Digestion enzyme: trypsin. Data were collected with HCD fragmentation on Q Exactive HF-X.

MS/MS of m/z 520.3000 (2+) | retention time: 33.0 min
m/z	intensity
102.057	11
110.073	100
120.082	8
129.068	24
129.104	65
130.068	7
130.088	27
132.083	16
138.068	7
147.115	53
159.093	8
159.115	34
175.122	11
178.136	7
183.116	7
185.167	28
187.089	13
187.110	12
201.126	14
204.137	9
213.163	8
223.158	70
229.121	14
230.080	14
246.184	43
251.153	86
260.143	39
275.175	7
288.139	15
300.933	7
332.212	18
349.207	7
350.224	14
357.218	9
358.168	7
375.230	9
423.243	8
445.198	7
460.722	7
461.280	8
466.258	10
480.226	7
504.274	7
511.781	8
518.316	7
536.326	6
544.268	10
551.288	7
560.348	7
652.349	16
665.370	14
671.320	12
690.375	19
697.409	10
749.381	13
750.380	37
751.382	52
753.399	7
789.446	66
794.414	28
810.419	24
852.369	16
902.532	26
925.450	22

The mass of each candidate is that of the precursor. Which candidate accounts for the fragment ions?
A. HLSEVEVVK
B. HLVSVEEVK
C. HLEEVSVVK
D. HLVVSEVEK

The answer is B.

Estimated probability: 99%
Peak identities: 102.06: immonium E, 110.07: immonium H, 129.10: y1-H2O, 130.09: y1-NH3, 147.12: y1, 159.12: int(VS-CO), 185.17: int(LV-CO), 187.11: int(VS), 201.13: int(VE-CO), 213.16: int(LV), 223.16: a2, 229.12: int(VE), 246.18: y2, 251.15: b2, 332.21: b3-H2O, 350.22: b3, 357.22: y3-H2O, 358.17: int(VEE), 375.23: y3, 445.20: int(SVEE), 504.27: y4, 511.78: prec-NH3++, 518.32: b5-H2O, 536.33: b5, 665.37: b6, 690.38: y6, 789.45: y7, 794.41: b7, 902.53: y8